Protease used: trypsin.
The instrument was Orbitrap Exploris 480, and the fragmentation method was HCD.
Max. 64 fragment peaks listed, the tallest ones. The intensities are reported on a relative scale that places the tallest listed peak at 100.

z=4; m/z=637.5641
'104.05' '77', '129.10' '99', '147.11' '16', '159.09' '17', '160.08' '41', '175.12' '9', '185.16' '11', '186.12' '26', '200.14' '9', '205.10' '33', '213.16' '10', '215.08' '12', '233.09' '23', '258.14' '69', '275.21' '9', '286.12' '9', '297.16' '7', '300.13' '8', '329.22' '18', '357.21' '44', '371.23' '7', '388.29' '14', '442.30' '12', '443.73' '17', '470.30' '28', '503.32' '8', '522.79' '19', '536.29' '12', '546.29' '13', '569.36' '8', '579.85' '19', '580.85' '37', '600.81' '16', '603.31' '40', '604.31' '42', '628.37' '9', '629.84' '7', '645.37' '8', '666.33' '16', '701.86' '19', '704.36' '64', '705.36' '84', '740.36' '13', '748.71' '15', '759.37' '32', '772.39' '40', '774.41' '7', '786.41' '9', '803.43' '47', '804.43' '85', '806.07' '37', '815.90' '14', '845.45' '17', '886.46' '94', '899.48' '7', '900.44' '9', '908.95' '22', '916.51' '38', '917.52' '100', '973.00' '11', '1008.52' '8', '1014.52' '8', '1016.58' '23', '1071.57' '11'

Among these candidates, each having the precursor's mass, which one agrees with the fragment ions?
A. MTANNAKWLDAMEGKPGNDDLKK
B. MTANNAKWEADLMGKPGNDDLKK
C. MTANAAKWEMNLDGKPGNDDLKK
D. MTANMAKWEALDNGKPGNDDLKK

A, that is, MTANNAKWLDAMEGKPGNDDLKK. Count the b and y ions that match: 20 for A, 16 for B, 12 for C and 13 for D.

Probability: 99%
Identified fragments: 129.10 y1-18, 886.46 y8, 104.05 imm(M), 357.21 internal DLK, 772.39 y21^3+, 806.07 y22^3+, 205.10 a2, 759.37 y14^2+, 233.09 b2, 908.95 y16^2+, 701.86 y13^2+, 443.73 y8^2+, 159.09 imm(W), 666.33 y12^2+, 147.11 y1, 600.81 y11^2+, 748.71 y20^3+, 388.29 y3, 815.90 y15^2+, 215.08 b2-18, 536.29 y10^2+, 973.00 y17^2+, 1071.57 y10, 900.44 y16-17^2+, 286.12 b3-18, 275.21 y2, 1008.52 y18^2+, 300.13 internal ANN, 503.32 y4